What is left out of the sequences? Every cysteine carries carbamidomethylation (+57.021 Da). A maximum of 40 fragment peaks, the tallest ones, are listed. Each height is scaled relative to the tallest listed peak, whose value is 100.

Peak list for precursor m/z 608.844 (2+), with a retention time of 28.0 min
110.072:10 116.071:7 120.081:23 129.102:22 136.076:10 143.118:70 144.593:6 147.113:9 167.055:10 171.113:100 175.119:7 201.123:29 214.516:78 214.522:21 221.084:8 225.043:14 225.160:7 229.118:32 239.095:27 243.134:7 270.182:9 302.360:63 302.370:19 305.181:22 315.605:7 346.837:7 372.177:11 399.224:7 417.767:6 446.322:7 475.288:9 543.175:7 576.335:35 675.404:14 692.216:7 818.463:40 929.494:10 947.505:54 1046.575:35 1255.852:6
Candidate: AVVEE[+14.0157]VTAVASK
Match probability: 90%
Other possibilities: none close
Calculated monoisotopic mass: 1215.6711 Da
Intensity explained: 59%
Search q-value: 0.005
Taxon: Legionella pneumophila
Stretches of unproven order: A1-V2, A8-V9, A10-S11
Fragment assignments:
- b2, 171.11
- a2, 143.12
- y9, 947.51
- y8, 818.46
- y6, 576.34
- y10, 1046.58
- int(VE), 229.12
- int(VT), 201.12
- y1-H2O, 129.10
- y3, 305.18
- y7, 675.40
- int(VEE[+14.0157]), 372.18
- y9-H2O, 929.49
- b3, 270.18
- y5, 475.29
- y1, 147.11
- int(E[+14.0157]V), 243.13
- b4, 399.22

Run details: Sample organism: Legionella pneumophila. Digestion: trypsin. How were the spectra acquired? On Q Exactive, using HCD.